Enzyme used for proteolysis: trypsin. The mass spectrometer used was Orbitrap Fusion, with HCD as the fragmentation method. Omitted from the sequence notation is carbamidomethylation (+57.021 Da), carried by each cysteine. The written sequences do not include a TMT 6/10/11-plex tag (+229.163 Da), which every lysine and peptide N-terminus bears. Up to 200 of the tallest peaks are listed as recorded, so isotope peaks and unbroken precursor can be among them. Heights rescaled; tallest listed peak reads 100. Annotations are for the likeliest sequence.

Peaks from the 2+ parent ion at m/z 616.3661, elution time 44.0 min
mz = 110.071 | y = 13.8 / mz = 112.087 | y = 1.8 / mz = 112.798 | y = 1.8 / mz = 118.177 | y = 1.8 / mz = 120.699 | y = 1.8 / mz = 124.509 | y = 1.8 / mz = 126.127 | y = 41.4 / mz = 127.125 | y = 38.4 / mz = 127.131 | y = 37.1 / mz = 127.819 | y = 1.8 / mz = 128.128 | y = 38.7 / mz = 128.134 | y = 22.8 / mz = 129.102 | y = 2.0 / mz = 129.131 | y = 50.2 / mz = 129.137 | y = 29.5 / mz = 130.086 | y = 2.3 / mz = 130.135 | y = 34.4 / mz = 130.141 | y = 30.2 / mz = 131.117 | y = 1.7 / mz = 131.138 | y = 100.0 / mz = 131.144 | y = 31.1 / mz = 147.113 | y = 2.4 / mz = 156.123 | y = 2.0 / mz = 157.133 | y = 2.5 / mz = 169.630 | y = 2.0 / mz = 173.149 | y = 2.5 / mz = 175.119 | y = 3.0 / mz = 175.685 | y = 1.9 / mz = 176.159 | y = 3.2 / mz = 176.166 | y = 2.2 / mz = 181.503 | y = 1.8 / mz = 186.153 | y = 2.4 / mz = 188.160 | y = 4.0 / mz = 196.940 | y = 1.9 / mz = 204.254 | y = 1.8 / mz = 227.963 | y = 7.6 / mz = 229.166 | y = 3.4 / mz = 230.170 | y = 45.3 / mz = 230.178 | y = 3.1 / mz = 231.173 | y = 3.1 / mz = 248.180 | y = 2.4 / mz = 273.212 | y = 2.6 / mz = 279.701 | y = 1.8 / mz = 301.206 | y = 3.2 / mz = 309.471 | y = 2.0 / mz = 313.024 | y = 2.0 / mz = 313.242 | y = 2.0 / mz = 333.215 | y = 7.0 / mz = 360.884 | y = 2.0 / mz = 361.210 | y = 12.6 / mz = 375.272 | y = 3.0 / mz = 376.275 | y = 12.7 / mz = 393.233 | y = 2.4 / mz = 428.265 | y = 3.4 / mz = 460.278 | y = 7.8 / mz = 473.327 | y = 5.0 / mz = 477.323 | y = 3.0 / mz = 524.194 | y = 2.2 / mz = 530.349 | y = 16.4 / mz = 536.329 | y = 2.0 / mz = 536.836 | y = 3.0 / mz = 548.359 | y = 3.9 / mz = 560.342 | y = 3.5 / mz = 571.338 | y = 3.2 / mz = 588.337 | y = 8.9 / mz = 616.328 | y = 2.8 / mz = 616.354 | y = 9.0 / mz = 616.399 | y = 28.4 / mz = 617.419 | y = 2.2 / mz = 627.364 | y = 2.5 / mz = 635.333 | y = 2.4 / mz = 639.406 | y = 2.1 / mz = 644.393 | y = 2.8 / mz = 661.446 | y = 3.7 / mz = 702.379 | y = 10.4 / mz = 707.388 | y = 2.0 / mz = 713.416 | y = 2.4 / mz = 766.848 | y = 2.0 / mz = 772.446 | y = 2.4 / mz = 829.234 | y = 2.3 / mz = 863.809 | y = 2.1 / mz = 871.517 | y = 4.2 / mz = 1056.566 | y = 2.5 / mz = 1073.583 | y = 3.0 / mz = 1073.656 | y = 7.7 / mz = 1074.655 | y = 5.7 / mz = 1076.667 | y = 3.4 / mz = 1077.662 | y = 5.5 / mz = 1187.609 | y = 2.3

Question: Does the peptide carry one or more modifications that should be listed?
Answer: Modifications to report: none.

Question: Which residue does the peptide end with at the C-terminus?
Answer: Lysine, i.e. K.

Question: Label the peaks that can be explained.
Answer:
- 376.275: y1
- 530.349: y3
- 644.393: y4
- 772.446: y5
- 871.517: y6
- 361.210: b1
- 460.278: b2
- 588.337: b3
- 702.379: b4
- 627.364: y4-17
- 333.215: a1
- 560.342: a3
- 230.170: whole tag
- 126.127: reporter
- 127.125: reporter
- 127.131: reporter
- 128.128: reporter
- 128.134: reporter
- 129.131: reporter
- 129.137: reporter
- 130.135: reporter
- 130.141: reporter
- 131.138: reporter
- 131.144: reporter
- 231.173: whole tag isotope

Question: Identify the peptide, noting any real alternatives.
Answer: MVQNPGK - 95%

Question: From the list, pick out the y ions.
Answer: y1, y3, y4, y5 and y6.

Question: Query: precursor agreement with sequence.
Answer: The mass error is +1.3 ppm, as the calculated m/z is 616.3653.